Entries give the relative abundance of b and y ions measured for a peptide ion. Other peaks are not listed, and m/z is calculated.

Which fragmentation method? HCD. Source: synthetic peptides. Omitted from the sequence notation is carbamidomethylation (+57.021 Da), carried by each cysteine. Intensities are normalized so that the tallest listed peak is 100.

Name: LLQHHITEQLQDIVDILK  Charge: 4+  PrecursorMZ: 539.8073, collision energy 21
147.113 | 2 = y1 / 227.175 | 2 = b2 / 260.197 | 2 = y2
294.192 | 3 = y5++ / 350.734 | 4 = y6++ / 367.533 | 4 = b9+++
373.281 | 2 = y3 / 405.228 | 7 = b10+++ / 408.247 | 3 = y7++
447.914 | 11 = b11+++ / 472.277 | 6 = y8++ / 486.256 | 16 = b12+++
486.767 | 2 = b8++ / 488.308 | 20 = y4 / 523.951 | 2 = b13+++
550.796 | 100 = b9++ / 587.376 | 55 = y5 / 607.338 | 57 = b10++
657.369 | 2 = y11++ / 671.367 | 12 = b11++ / 681.713 | 18 = y17+++
700.460 | 16 = y6 / 728.881 | 61 = b12++ / 742.436 | 2 = b6
785.423 | 7 = b13++ / 815.487 | 57 = y7 / 943.546 | 7 = y8

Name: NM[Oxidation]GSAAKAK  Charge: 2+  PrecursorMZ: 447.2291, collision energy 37
147.113 | 53 = y1 / 218.150 | 53 = y2 / 244.663 | 2 = y5++
262.086 | 38 = b2 / 316.690 | 3 = y7++ / 319.107 | 3 = b3
346.245 | 30 = y3 / 390.208 | 8 = y8++ / 417.282 | 30 = y4
488.319 | 34 = y5 / 575.351 | 37 = y6 / 632.373 | 100 = y7
747.345 | 2 = b8 / 779.408 | 5 = y8

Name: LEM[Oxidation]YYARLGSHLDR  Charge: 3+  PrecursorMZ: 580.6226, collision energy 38
175.119 | 100 = y1 / 243.134 | 35 = b2 / 270.648 | 8 = y4++
290.146 | 8 = y2 / 390.169 | 6 = b3 / 403.230 | 10 = y3
477.267 | 7 = y8++ / 512.786 | 33 = y9++ / 540.289 | 17 = y4
594.318 | 56 = y10++ / 627.321 | 7 = y5 / 669.319 | 2 = b11++
675.849 | 90 = y11++ / 684.342 | 20 = y6 / 749.367 | 25 = y12++
797.426 | 18 = y7 / 813.888 | 14 = y13++

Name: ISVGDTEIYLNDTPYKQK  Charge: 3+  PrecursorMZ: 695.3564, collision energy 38
138.089 | 1 = y2++ / 147.113 | 16 = y1 / 201.123 | 59 = b2
275.171 | 23 = y2 / 300.192 | 1 = b3 / 332.195 | 4 = y5++
403.266 | 32 = y3 / 472.240 | 4 = b5 / 497.254 | 3 = y8++
553.796 | 5 = y9++ / 566.330 | 9 = y4 / 635.327 | 5 = y10++
663.382 | 100 = y5 / 691.869 | 2 = y11++ / 764.430 | 34 = y6
879.457 | 13 = y7 / 892.939 | 3 = y15++ / 942.473 | 2 = y16++
978.478 | 4 = b9 / 993.500 | 33 = y8 / 1106.584 | 32 = y9
1269.647 | 40 = y10 / 1382.731 | 11 = y11 / 1511.774 | 4 = y12

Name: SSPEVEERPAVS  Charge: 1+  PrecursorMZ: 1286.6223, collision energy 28
373.208 | 11 = y4 / 401.167 | 5 = b4 / 500.235 | 11 = b5
529.309 | 59 = y5 / 629.278 | 4 = b6 / 658.352 | 95 = y6
758.320 | 4 = b7 / 787.394 | 6 = y7 / 886.463 | 81 = y8
914.421 | 100 = b8 / 1082.511 | 6 = b10 / 1112.558 | 16 = y10
1181.580 | 100 = b11 / 1199.590 | 23 = y11

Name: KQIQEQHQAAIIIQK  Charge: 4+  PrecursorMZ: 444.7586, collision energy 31
147.113 | 30 = y1 / 251.173 | 10 = y4++ / 257.161 | 26 = b2
275.171 | 26 = y2 / 370.245 | 4 = b3 / 388.204 | 4 = b10+++
388.255 | 54 = y3 / 446.735 | 11 = b7++ / 501.340 | 49 = y4
510.765 | 59 = b8++ / 546.283 | 100 = b9++ / 581.802 | 100 = b10++
614.424 | 12 = y5 / 638.344 | 14 = b11++ / 755.405 | 3 = b6
892.464 | 12 = b7

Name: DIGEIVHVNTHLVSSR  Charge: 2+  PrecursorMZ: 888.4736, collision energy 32
175.119 | 12 = y1 / 229.118 | 27 = b2 / 262.151 | 5 = y2
286.140 | 22 = b3 / 349.183 | 23 = y3 / 415.182 | 67 = b4
448.251 | 13 = y4 / 506.780 | 3 = y9++ / 528.266 | 26 = b5
561.336 | 10 = y5 / 575.310 | 59 = y10++ / 608.309 | 2 = b11++
624.844 | 22 = y11++ / 627.335 | 12 = b6 / 681.386 | 16 = y12++
698.394 | 16 = y6 / 745.907 | 4 = y13++ / 764.394 | 21 = b7
774.418 | 22 = y14++ / 799.442 | 19 = y7 / 801.418 | 5 = b15++
830.960 | 16 = y15++ / 863.462 | 15 = b8 / 913.485 | 74 = y8
977.505 | 4 = b9 / 1012.553 | 68 = y9 / 1078.553 | 3 = b10
1149.612 | 100 = y10 / 1215.612 | 3 = b11 / 1248.681 | 53 = y11
1328.696 | 5 = b12 / 1361.765 | 10 = y12 / 1427.764 | 5 = b13
1547.829 | 6 = y14

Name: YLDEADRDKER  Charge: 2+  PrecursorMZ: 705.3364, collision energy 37
175.119 | 100 = y1 / 277.155 | 13 = b2 / 304.162 | 11 = y2
352.196 | 60 = y5++ / 392.182 | 18 = b3 / 432.257 | 74 = y3
445.228 | 25 = y7++ / 509.749 | 71 = y8++ / 547.283 | 15 = y4
567.263 | 11 = y9++ / 623.805 | 11 = y10++ / 703.385 | 8 = y5
707.288 | 4 = b6 / 863.389 | 9 = b7 / 978.416 | 42 = b8
1106.511 | 8 = b9 / 1235.554 | 13 = b10

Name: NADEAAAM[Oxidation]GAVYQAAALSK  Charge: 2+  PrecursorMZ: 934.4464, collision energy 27
147.113 | 11 = y1 / 186.087 | 56 = b2 / 234.145 | 50 = y2
301.114 | 33 = b3 / 347.229 | 39 = y3 / 418.266 | 43 = y4
430.157 | 47 = b4 / 489.303 | 30 = y5 / 501.194 | 51 = b5
560.340 | 37 = y6 / 572.231 | 53 = b6 / 643.268 | 32 = b7
648.834 | 5 = y13++ / 688.399 | 30 = y7 / 790.304 | 20 = b8
847.325 | 11 = b9 / 851.462 | 75 = y8 / 918.362 | 14 = b10
950.531 | 46 = y9 / 1017.431 | 16 = b11 / 1021.568 | 21 = y10
1078.589 | 100 = y11 / 1180.494 | 7 = b12 / 1225.625 | 61 = y12
1296.662 | 77 = y13 / 1367.699 | 53 = y14 / 1438.736 | 27 = y15

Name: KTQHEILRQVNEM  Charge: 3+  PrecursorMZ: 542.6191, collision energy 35
150.058 | 84 = y1 / 230.150 | 4 = b2 / 248.137 | 6 = b4++
279.101 | 2 = y2 / 312.659 | 16 = b5++ / 358.208 | 8 = b3
369.201 | 8 = b6++ / 393.144 | 2 = y3 / 425.743 | 3 = b7++
495.267 | 30 = b4 / 503.793 | 23 = b8++ / 567.823 | 47 = b9++
617.357 | 42 = b10++ / 624.310 | 20 = b5 / 634.824 | 3 = y10++
674.378 | 100 = b11++ / 737.394 | 7 = b6 / 738.900 | 35 = b12++
749.378 | 4 = y12++ / 776.372 | 6 = y6 / 850.478 | 2 = b7
889.456 | 10 = y7 / 1002.540 | 6 = y8 / 1131.583 | 3 = y9

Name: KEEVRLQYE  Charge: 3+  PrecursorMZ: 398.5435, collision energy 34
148.060 | 100 = y1 / 258.145 | 6 = b2 / 311.124 | 10 = y2
321.682 | 19 = b5++ / 378.224 | 23 = b6++ / 387.187 | 5 = b3
442.253 | 30 = b7++ / 486.256 | 1 = b4 / 523.785 | 4 = b8++
642.357 | 4 = b5 / 883.500 | 8 = b7

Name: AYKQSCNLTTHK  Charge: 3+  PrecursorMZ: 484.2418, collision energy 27
147.113 | 28 = y1 / 235.108 | 15 = b2 / 284.172 | 13 = y2
385.219 | 11 = y3 / 426.687 | 11 = b7++ / 480.732 | 13 = y8++
486.267 | 71 = y4 / 544.761 | 14 = y9++ / 599.351 | 20 = y5
608.809 | 100 = y10++ / 652.806 | 9 = b11++ / 690.340 | 33 = y11++
713.394 | 28 = y6 / 852.367 | 19 = b7